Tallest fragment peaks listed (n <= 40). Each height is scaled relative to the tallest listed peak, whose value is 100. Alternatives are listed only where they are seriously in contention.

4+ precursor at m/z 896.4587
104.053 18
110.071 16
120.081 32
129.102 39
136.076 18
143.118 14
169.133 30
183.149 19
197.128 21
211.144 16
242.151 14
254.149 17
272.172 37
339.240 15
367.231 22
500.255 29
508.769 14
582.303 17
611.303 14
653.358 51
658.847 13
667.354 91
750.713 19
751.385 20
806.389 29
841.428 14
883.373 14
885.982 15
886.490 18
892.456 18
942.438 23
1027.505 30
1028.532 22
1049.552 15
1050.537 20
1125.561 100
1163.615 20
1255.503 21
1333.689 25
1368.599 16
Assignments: y21^2+ (1125.561) | b12^2+ (667.354) | Imm-F (120.081) | internal PV-28 (169.133) | y19^2+ (1027.505) | y5 (500.255) | b7 (806.389) | b12 (1333.689) | y17^2+ (942.438) | internal GLPV (367.231) | b28^3+ (1028.532) | y11 (1255.503) | internal PV (197.128) | b10 (1163.615) | y21^3+ (750.713) | internal PL-28 (183.149) | Imm-M (104.053) | b17^2+ isotope (886.490) | internal PVG (254.149) | b10^2+ (582.303) | internal PL (211.144) | y12 (1368.599) | Imm-H (110.071) | internal KPL (339.240) | b17^2+ (885.982) | y8 (883.373) | b9^2+ (508.769) | internal GIA (242.151) | b12-17^2+ (658.847)
Best match: [Gln->pyro-Glu]-QRHDASKPLFGLPVGIAMLSLIEQDHMDGGPNR
Estimated confidence: fairly confident, 90%
Mods: cyclisation to pyroglutamate on the N-terminus | Elemental formula: C156H248N46O47S2 | Error: +5.2 ppm | Share of listed intensity explained: 74% | Cleavages seen: 11 of 32 | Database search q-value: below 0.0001 | Protein's organism: Akkermansia muciniphila

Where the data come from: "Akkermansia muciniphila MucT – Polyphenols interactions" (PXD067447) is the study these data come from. The sample under study is from Akkermansia muciniphila ATCC BAA-835. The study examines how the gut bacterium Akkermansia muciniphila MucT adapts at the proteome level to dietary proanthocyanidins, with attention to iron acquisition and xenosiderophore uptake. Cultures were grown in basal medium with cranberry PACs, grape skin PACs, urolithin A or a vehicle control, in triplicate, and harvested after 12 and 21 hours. Sample details: strain: MucT (ATCC BAA-835); material: cells; medium: basal medium; treatment: vehicle control; time: 21 h. Digest: trypsin. Instrument used: Orbitrap Exploris 480. Fragmentation used: HCD.